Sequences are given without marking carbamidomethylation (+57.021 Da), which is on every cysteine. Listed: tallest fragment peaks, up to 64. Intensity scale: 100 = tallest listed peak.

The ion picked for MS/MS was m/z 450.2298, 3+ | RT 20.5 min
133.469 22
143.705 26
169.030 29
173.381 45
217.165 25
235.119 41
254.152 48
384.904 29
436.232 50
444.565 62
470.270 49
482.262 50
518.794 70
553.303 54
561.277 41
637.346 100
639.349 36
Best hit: QVSYPHPDHLR
Match probability: 0.90
Other candidates: none found
PTMs: none
Error: -0.6 ppm
Share of listed intensity explained: 25%
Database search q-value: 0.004
From protein: Mycothiol S-conjugate amidase (mca1, A0A0D8FYB5)
Peak labels:
637.346 → y5
436.232 → y7 2+
561.277 → y9 2+

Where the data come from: Organism: Ferrimicrobium acidiphilum DSM 19497. Digestion was done with trypsin. Instrument: Orbitrap Fusion (fragmentation by HCD).